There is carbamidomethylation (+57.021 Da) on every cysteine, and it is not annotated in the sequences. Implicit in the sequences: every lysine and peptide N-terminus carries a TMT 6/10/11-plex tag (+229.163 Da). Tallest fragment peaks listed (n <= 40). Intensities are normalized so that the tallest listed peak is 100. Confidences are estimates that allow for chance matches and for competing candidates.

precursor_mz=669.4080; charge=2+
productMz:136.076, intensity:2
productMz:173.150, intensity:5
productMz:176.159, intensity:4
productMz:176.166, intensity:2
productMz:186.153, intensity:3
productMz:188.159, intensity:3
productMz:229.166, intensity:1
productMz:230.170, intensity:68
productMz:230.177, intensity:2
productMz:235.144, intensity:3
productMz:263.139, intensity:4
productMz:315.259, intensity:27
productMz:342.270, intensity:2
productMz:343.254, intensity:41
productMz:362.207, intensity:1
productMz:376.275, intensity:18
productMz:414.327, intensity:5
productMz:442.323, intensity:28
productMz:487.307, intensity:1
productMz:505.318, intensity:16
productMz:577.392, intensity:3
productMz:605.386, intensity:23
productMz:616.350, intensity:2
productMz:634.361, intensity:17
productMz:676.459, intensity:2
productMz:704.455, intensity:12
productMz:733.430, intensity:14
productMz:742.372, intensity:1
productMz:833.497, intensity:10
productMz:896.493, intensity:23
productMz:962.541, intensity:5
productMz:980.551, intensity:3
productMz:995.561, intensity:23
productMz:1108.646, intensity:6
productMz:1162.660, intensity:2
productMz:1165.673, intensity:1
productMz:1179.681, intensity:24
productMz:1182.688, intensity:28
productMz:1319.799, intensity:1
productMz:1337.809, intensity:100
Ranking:
  IVYVEEK 0.99
Mods: only the fixed ones | Elemental formula: C57[13C]8H106N10[15N]2O17 | Share of listed intensity explained: 84% | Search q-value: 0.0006
Assigned peaks:
m/z 1337.809: prec
m/z 230.170: tag ion
m/z 343.254: b1
m/z 442.323: b2
m/z 315.259: a1
m/z 605.386: b3
m/z 995.561: y6
m/z 896.493: y5
m/z 376.275: y1
m/z 634.361: y3
m/z 505.318: y2
m/z 733.430: y4
m/z 704.455: b4
m/z 833.497: b5
m/z 962.541: b6
m/z 414.327: a2
m/z 263.139: int VY
m/z 577.392: a3
m/z 235.144: int VY-CO
m/z 676.459: a4
m/z 616.350: y3-H2O
m/z 136.076: immonium Y
m/z 487.307: y2-H2O
m/z 362.207: int VYV

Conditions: The sample comes from Homo sapiens. Recorded for this sample: material: esophageal biopsy; multiplexed: Barrett's esophagus, paired adjacent normal and non-Barrett's control biopsies. Digestion of the proteins employed trypsin. Spectra from Q Exactive HF-X. Note that fragments of known charge are reported as if singly charged.